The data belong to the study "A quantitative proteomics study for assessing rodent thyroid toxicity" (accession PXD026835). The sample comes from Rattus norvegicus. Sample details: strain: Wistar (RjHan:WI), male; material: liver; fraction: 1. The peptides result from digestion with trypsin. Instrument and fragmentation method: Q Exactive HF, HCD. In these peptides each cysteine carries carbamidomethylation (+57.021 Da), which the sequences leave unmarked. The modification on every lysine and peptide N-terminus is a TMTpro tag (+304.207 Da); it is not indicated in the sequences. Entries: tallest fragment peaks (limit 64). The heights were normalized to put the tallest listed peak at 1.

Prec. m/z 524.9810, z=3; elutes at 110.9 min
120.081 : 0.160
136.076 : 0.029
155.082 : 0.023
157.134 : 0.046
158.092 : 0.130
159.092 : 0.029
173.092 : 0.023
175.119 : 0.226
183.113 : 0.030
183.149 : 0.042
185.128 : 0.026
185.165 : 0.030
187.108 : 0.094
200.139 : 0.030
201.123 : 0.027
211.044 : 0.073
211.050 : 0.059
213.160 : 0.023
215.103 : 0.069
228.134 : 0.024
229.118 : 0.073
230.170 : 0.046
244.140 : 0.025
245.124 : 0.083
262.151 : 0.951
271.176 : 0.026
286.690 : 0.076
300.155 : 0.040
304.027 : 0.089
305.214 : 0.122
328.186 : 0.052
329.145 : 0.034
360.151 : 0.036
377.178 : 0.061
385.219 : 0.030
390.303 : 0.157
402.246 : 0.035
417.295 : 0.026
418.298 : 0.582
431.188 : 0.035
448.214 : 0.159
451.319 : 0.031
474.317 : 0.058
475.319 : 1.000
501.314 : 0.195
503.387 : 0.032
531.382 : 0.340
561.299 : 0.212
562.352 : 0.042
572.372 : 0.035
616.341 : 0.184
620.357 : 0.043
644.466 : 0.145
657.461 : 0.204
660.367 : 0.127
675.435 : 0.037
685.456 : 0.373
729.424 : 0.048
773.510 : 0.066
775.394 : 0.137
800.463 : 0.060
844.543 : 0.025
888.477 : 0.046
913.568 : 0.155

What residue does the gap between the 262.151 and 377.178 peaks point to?
A gap of 115.027 fits aspartate (D), residue mass 115.027.

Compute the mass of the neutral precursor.
1571.921 Da, where the mass equals 3 times (m/z − 1.00728).

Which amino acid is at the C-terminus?
R, arginine.

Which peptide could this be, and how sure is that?
#1 LGPLLDVLADSR - 99%

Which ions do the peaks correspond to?
- 175.119: y1
- 262.151: y2
- 377.178: y3
- 448.214: y4
- 561.299: y5
- 660.367: y6
- 775.394: y7
- 888.477: y8
- 418.298: b1
- 475.319: b2
- 572.372: b3
- 685.456: b4
- 913.568: b6
- 158.092: y1-NH3
- 244.140: y2-H2O
- 245.124: y2-NH3
- 360.151: y3-NH3
- 431.188: y4-NH3
- 390.303: a1
- 657.461: a4
- 155.082: int. GP
- 157.134: int. LA-CO
- 185.128: int. LA
- 185.165: int. VL-CO
- 187.108: int. DV-CO
- 201.123: int. LD-CO
- 213.160: int. VL
- 215.103: int. DV
- 229.118: int. LD
- 300.155: int. LAD
- 328.186: int. LDV
- 305.214: tag ion
Likely also present: LLLEALDVNIR [z=3] - y3 402.246, y4 501.314, b2 531.382, y5 616.341, b3 644.466, y6 729.424, b4 773.510, y7 800.463, b5 844.543